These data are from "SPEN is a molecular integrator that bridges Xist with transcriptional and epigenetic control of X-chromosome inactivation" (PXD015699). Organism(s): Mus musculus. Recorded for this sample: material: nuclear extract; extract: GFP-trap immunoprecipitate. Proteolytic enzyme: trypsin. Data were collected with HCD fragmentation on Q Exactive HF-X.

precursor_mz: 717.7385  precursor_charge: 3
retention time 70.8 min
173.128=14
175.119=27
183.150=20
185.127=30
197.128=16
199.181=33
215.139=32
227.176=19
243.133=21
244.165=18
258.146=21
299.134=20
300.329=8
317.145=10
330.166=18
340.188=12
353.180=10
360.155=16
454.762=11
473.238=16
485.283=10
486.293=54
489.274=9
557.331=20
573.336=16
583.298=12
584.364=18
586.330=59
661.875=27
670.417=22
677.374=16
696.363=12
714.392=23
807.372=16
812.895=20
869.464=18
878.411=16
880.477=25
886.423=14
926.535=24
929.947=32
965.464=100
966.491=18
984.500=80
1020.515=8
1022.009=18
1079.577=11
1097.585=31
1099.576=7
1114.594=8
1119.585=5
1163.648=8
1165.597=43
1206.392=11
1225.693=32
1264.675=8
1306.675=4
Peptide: ELVERLEDLKQQLAPLEK
Certainty: 0.99
Modifications: none
Elemental formula: C95H163N25O31
Monoisotopic mass: 2150.1947 Da
Mass error: -0.5 ppm
Intensity explained: 36%
Source protein: Calcium uniporter protein, mitochondrial (Mcu, Q3UMR5)
Position in protein: 201-218
Protein's organism: Mus musculus
Observed mass: 2150.194 Da
Ion assignments:
173.128=14 <?>
175.119=27 <?>
183.150=20 <?>
185.127=30 <?>
197.128=16 <?>
199.181=33 <?>
215.139=32 <a2>
227.176=19 <?>
243.133=21 <b2>
244.165=18 <?>
258.146=21 <y2-H2O>
299.134=20 <?>
300.329=8 <?>
317.145=10 <?>
330.166=18 <?>
340.188=12 <int PLE>
353.180=10 <?>
360.155=16 <?>
454.762=11 <y8-H2O++>
473.238=16 <?>
485.283=10 <?>
486.293=54 <y4>
489.274=9 <?>
557.331=20 <y5>
573.336=16 <?>
583.298=12 <?>
584.364=18 <y10++>
586.330=59 <?>
661.875=27 <?>
670.417=22 <y6>
677.374=16 <b11++>
696.363=12 <?>
714.392=23 <?>
807.372=16 <?>
812.895=20 <?>
869.464=18 <b7>
878.411=16 <?>
880.477=25 <?>
886.423=14 <?>
926.535=24 <y8>
929.947=32 <?>
965.464=100 <?>
966.491=18 <b8-H2O>
984.500=80 <b8>
1020.515=8 <?>
1022.009=18 <?>
1079.577=11 <b9-H2O>
1097.585=31 <b9>
1099.576=7 <?>
1114.594=8 <?>
1119.585=5 <?>
1163.648=8 <?>
1165.597=43 <?>
1206.392=11 <?>
1225.693=32 <b10>
1264.675=8 <?>
1306.675=4 <?>